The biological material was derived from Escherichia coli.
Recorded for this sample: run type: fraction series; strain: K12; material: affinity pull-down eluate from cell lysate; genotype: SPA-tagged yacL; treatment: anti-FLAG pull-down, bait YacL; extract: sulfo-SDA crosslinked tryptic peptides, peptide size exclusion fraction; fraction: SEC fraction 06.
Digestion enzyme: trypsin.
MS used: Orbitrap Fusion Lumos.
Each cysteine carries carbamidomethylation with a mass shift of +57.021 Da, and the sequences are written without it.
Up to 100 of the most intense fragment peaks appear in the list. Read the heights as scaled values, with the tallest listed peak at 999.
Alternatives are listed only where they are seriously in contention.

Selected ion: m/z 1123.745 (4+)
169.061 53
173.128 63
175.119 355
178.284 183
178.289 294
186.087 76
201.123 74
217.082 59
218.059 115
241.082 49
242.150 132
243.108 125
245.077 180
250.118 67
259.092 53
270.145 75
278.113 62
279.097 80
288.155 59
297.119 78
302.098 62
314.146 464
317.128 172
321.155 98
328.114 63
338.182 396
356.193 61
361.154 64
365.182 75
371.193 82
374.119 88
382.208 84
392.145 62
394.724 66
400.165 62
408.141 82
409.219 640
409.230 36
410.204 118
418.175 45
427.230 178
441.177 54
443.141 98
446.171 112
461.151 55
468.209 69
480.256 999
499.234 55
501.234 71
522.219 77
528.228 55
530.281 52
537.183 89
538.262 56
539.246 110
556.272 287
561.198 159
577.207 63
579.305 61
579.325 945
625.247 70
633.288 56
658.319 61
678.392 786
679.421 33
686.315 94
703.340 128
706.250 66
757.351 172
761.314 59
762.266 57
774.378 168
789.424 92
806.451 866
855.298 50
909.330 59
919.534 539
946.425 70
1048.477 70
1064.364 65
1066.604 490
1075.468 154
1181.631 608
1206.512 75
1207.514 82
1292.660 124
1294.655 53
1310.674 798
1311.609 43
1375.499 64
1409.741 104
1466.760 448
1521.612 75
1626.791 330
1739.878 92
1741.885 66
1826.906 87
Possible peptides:
1. ANQLEFAGDEMEEGMNYYDEESLSLCGVEDFLQVVAAYR, 99%
Elemental formula: C194H287N47O70S3; Calculated mass: 4490.9505 Da; Intensity explained: 84%; Bonds covered: 26 of 38; Taxon: Escherichia coli; Order taken from the database: A1-N2, G8-D9, E12-G14, M15-L23
Peak assignments: 175.119 -> y1, 338.182 -> y2, 409.219 -> y3, 480.256 -> y4, 579.325 -> y5, 678.392 -> y6, 806.451 -> y7, 919.534 -> y8, 1066.604 -> y9, 1181.631 -> y10, 1310.674 -> y11, 1409.741 -> y12, 1466.760 -> y13, 1626.791 -> y14, 1739.878 -> y15, 1826.906 -> y16, 186.087 -> b2, 314.146 -> b3, 427.230 -> b4, 556.272 -> b5, 703.340 -> b6, 774.378 -> b7, 946.425 -> b9, 1075.468 -> b10, 1206.512 -> b11, 1521.612 -> b14, 321.155 -> y2-NH3, 789.424 -> y7-NH3, 1292.660 -> y11-H2O, 169.061 -> b2-NH3, 297.119 -> b3-NH3, 410.204 -> b4-NH3, 538.262 -> b5-H2O, 539.246 -> b5-NH3, 686.315 -> b6-NH3, 757.351 -> b7-NH3, 173.128 -> int(SL-CO), 201.123 -> int(SL), 217.082 -> int(ES), 218.059 -> int(CG), 241.082 -> int(EE-H2O), 242.150 -> int(QL), 243.108 -> int(NQ), 245.077 -> int(DE), 250.118 -> int(NY-CO), 259.092 -> int(EE), 270.145 -> int(SLS-H2O), 278.113 -> int(NY), 279.097 -> int(YD), 288.155 -> int(SLS), 302.098 -> int(GDE), 317.128 -> int(CGV), 356.193 -> int(NQL), 361.154 -> int(SLC), 371.193 -> int(QLE), 374.119 -> int(DEE), 392.145 -> int(EDF), 408.141 -> int(YDE), 418.175 -> int(SLCG), 441.177 -> int(NYY), 446.171 -> int(CGVE), 461.151 -> int(DEES), 537.183 -> int(YDEE), 1207.514 -> b11 13C